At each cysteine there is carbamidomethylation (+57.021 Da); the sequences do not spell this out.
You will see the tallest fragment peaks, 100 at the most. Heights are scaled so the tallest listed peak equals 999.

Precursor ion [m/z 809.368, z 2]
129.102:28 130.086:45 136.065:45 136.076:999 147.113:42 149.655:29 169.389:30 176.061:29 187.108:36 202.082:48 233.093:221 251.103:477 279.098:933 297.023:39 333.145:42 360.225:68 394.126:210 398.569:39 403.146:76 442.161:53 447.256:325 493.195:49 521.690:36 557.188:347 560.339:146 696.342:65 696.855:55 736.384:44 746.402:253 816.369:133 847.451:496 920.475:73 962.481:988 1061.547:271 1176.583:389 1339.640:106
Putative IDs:
* YDYDVDTGEISNVK [99%]
PTMs: none
Chemical formula: C70H104N16O28
Calculated monoisotopic mass: 1616.7206 Da
Matched intensity: 87%
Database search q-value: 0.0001
From protein: Regucalcin (LOC113500261, A0A7E5W7X7)
Protein positions: 205-218
Taxon: Trichoplusia ni
Observed mass: 1616.721 Da
Order taken from the database: Y1-D2, G8-E9, N12-V13
Matched peaks:
| m/z | ion |
|---|---|
| 129.10 | y1-H2O |
| 130.09 | y1-NH3 |
| 136.08 | imm. Y |
| 147.11 | y1 |
| 202.08 | int SN |
| 251.10 | a2 |
| 279.10 | b2 |
| 360.23 | y3 |
| 394.13 | int DYD |
| 403.15 | int DTGE |
| 442.16 | b3 |
| 447.26 | y4 |
| 493.20 | int DYDV |
| 557.19 | b4 |
| 560.34 | y5 |
| 746.40 | y7 |
| 847.45 | y8 |
| 962.48 | y9 |
| 1061.55 | y10 |
| 1176.58 | y11 |
| 1339.64 | y12 |

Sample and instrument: The study's record names Spodoptera frugiperda and Trichoplusia ni. Recorded for this sample: strain: High Five; material: cells; extract: tryptic peptides, high pH reversed-phase prefractionated; method: MaxQuant Andromeda peak list, HCD FTMS. The peptides result from digestion with trypsin. Fragment m/z values are singly charged equivalents where a charge could be assigned, and as recorded otherwise.